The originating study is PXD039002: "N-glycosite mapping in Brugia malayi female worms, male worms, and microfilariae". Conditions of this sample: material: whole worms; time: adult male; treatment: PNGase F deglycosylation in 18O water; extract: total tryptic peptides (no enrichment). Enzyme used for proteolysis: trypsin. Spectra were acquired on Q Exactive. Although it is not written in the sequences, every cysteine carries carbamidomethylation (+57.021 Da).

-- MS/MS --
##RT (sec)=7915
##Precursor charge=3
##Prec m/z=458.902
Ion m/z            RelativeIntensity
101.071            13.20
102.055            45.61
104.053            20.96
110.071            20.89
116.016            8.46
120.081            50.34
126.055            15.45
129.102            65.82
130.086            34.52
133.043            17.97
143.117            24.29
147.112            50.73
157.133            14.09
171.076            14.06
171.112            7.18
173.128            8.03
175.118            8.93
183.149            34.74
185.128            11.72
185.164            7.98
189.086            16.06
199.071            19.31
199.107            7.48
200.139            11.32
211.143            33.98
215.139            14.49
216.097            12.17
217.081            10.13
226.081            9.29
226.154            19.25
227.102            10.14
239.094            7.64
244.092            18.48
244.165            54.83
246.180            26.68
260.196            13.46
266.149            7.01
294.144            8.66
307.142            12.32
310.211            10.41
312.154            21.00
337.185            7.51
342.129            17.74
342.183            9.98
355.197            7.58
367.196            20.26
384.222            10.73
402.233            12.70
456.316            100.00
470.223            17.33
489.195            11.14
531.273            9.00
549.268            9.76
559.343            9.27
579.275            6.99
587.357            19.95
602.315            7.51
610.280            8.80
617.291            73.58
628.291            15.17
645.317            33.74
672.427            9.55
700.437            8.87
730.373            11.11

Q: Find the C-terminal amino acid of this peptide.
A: Residue: lysine (K).

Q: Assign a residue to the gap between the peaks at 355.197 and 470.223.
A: The gap amounts to 115.026; the matching residue is aspartate (D) at residue mass 115.027.

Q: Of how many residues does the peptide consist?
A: 12 residues in total.

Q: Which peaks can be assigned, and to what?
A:
* 147.112 = y1 +K
* 244.165 = y2 +P
* 402.233 = y4 +GT
* 531.273 = y5 +E
* 645.317 = y6 +N
* 226.154 = b2 +KP
* 355.197 = b3 +E
* 470.223 = b4 +D
* 617.291 = b5 +F
* 730.373 = b6 +I
* 129.102 = y1-H2O
* 130.086 = y1-NH3
* 384.222 = y4-H2O
* 628.291 = y6-NH3
* 337.185 = b3-H2O
* 227.102 = b4-NH3^2
* 342.129 = internal PED
* 489.195 = internal PEDF
* 102.055 = imm. E
* 120.081 = imm. F

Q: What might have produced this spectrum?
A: KPEDFINEGTPK
Chance of being right: 99%
Alternative assignments: none found

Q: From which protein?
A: Cytochrome b-c1 complex subunit 8 (Bm4125, A0A0K0JDA5), residues 82 to 93.